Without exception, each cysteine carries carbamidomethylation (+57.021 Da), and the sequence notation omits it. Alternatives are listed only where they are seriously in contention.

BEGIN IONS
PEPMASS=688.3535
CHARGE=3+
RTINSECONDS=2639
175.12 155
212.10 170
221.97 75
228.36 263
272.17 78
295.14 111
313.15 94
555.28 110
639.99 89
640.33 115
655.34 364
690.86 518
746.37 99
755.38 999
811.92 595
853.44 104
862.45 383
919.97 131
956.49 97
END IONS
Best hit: AGPNTIEAAVAGNWRPPADR [highly likely]
Calculated monoisotopic mass: 2062.0344 Da
Residues whose order the peaks leave open: A1-N4, A9-R15, P16-D19
Ion assignments:
- 755.38: y14(2+)
- 811.92: y15(2+)
- 690.86: y13(2+)
- 862.45: y16(2+)
- 655.34: y12(2+)
- 212.10: internal PN
- 175.12: y1
- 295.14: internal PNT-H2O
- 555.28: y5
- 853.44: y16-H2O(2+)
- 746.37: b15-NH3(2+)
- 313.15: internal PNT

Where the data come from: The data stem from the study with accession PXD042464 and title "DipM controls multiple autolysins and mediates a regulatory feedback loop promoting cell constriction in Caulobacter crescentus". The sample derives from Caulobacter vibrioides. Sample conditions: strain: NA1000 derivative; material: cells; extract: anti-FLAG co-immunoprecipitation after formaldehyde crosslinking. Digestion protease: trypsin. The measurements used Q Exactive Plus as the mass spectrometer and HCD for fragmentation.